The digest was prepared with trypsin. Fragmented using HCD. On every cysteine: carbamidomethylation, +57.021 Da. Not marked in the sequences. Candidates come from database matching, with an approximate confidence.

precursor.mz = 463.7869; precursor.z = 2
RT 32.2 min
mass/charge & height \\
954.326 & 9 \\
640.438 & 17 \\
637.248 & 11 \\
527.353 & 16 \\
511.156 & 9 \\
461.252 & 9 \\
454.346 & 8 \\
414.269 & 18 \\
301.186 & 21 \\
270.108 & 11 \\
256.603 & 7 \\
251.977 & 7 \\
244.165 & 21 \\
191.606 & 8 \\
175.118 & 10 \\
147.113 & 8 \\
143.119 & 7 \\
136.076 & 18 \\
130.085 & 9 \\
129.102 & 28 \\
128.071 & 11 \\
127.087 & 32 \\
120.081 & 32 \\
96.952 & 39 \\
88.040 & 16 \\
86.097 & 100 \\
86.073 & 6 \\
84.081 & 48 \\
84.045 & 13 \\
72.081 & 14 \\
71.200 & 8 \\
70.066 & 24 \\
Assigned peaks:
70.066,immonium P
84.081,immonium K-NH3
86.097,immonium L/I
129.102,y1-H2O
130.085,y1-NH3
147.113,y1
244.165,y2
301.186,y3
414.269,y4
527.353,y5
Proposed peptide: NAITLLGPK
Assignment confidence: 95%
Other candidates: nothing close
Monoisotopic mass: 925.5597 Da
Precursor mass error: -0.5 ppm
Intensity explained: 49%
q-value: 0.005
Measured neutral mass: 925.559 Da
Order taken from the database: N1-T4